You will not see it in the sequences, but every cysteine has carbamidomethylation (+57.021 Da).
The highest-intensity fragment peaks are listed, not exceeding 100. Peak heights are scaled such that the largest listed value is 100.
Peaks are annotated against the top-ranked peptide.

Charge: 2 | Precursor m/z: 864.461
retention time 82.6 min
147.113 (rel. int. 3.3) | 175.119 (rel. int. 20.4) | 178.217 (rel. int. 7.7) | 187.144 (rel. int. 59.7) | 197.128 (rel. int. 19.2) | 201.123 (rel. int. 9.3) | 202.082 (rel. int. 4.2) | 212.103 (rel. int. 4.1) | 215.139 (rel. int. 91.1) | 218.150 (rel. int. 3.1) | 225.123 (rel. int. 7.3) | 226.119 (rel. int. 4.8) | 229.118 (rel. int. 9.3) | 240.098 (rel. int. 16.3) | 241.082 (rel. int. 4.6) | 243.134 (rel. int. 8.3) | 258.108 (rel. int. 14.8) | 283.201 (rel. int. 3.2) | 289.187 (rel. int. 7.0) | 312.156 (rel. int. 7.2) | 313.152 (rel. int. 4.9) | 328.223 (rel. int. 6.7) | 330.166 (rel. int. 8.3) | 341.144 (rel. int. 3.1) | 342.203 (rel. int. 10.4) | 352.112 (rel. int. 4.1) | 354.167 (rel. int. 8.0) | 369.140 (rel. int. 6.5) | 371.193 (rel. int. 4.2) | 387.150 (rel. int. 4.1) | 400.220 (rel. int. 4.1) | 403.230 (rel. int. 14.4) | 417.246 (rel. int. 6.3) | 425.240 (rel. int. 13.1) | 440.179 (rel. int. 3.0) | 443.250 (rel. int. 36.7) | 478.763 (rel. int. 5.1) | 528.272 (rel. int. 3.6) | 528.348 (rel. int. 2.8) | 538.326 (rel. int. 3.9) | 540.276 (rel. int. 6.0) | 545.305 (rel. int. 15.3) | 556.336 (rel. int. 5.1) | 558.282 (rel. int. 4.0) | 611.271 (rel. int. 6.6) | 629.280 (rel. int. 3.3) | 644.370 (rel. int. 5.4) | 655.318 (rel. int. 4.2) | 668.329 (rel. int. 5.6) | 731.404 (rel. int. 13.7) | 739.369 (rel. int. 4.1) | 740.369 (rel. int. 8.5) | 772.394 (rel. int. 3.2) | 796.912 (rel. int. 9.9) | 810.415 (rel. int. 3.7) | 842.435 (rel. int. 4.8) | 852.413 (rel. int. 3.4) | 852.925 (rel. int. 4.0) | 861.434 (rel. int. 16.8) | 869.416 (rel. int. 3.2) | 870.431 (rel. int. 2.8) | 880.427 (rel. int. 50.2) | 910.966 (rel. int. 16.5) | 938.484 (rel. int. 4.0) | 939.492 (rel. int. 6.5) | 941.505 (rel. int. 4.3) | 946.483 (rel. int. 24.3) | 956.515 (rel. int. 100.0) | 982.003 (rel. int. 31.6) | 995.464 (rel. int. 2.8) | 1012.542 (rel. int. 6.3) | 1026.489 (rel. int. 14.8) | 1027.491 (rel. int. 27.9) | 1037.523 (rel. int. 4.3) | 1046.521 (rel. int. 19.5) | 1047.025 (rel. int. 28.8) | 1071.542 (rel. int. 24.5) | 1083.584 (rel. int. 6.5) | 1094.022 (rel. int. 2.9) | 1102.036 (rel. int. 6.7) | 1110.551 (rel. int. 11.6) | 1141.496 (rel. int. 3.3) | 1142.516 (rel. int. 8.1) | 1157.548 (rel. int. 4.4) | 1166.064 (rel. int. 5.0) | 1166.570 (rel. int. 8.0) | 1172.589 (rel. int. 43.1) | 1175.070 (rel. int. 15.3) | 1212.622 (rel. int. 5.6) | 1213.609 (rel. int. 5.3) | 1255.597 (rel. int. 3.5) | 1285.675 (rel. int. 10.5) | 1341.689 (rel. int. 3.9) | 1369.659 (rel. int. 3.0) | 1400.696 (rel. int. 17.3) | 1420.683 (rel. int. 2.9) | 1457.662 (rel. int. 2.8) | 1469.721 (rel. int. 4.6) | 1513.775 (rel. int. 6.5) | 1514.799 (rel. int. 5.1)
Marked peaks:
- y1, 147.11
- y2, 218.15
- y3, 289.19
- y4, 417.25
- y5, 545.31
- y6, 644.37
- y7, 731.40
- y9, 956.52
- y9²⁺, 478.76
- y10, 1071.54
- y11, 1172.59
- y12, 1285.68
- y13, 1400.70
- y14, 1513.78
- b2, 215.14
- b3, 328.22
- b4, 443.25
- b5, 556.34
- y2-NH3, 201.12
- y4-NH3, 400.22
- y5-NH3, 528.27
- y8-NH3, 842.44
- y9-NH3, 939.49
- b2-H2O, 197.13
- b4-H2O, 425.24
- b5-H2O, 538.33
- a2, 187.14
- internal PQ, 226.12
- internal LD, 229.12
- internal DIT-H2O, 312.16
- internal PQS, 313.15
- internal DIT, 330.17
- internal DPQ, 341.14
- internal LLD, 342.20
- internal PQSVQ, 540.28
Peptide call: TLLDITDPQSVQQAAK, almost certain, 99%
PTMs: none | Explained intensity: 51% | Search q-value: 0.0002 | Protein match: Retinol dehydrogenase 5 (RDH5, Q92781) | Position in protein: 79-94 | Neutral mass: 1726.907 Da | Stretches of unproven order: T1-L2, P8-Q9

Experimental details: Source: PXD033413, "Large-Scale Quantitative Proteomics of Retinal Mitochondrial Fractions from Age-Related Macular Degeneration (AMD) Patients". In terms of species, the sample is from Homo sapiens. Recorded for this sample: material: retinal pigment epithelium, organelle-enriched fraction; clinical group: early AMD (Minnesota Grading System stage 2). The protease here was trypsin. Instrument used: Orbitrap Fusion Lumos.